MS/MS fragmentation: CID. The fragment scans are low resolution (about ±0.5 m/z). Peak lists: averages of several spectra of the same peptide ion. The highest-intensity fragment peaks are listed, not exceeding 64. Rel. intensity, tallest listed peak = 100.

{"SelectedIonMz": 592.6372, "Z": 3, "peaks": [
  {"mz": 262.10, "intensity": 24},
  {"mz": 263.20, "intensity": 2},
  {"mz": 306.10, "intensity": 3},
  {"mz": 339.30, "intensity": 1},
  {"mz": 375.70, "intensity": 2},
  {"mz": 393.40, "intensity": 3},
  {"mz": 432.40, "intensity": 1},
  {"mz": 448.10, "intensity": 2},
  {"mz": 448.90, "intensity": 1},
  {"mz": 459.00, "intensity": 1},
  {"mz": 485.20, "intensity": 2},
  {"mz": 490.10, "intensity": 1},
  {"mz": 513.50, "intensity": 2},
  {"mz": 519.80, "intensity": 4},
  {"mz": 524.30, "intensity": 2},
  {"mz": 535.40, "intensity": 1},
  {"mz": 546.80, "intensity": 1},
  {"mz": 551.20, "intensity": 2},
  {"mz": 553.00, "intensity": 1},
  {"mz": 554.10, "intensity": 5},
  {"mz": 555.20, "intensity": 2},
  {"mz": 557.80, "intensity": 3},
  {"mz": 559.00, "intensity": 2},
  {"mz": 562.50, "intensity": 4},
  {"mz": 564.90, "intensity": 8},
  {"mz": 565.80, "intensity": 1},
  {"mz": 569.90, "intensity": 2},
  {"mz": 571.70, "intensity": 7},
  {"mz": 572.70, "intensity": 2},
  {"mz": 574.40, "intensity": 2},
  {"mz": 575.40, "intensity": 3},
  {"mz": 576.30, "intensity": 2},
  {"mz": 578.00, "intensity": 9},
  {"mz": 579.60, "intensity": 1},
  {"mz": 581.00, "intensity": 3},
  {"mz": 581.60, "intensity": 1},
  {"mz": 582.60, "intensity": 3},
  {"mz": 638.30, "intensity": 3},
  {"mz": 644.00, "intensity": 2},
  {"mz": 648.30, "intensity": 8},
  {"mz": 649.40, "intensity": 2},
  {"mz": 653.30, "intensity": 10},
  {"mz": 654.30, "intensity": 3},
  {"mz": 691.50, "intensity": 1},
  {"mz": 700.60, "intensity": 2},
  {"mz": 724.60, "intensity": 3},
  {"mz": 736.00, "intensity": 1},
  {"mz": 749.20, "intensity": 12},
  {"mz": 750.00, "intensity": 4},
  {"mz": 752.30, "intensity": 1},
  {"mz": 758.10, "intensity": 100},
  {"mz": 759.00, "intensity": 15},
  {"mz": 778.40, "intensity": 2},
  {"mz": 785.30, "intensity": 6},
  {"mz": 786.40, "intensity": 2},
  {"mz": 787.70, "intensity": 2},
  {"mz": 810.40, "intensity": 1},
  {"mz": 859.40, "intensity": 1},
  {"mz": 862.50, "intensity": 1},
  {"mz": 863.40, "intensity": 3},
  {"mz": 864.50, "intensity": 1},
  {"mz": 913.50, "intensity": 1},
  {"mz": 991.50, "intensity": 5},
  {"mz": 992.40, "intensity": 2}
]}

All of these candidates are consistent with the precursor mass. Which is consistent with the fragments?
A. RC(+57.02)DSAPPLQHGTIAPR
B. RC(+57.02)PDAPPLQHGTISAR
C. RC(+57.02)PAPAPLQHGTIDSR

Answer: C
Totals of matched b and y ions: 7 for A, 1 for B and 21 for C.

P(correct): 0.99
Explained peaks: 262.10 y(2); 648.30 y(6); 785.30 y(7); 562.50 y(10)^2+; 485.20 b(4); 653.30 b(6); 375.70 b(7)^2+; 863.40 b(8); 991.50 b(9); 564.90 b(10)^2+; 644.00 b(12)^2+; 758.10 b(14)^2+; 749.20 b(14)-H2O^2+ or b(14)-NH3^2+; 649.40 y(6) isotope; 654.30 b(6) isotope; 786.40 y(7) isotope; 864.50 b(8) isotope; 992.40 b(9) isotope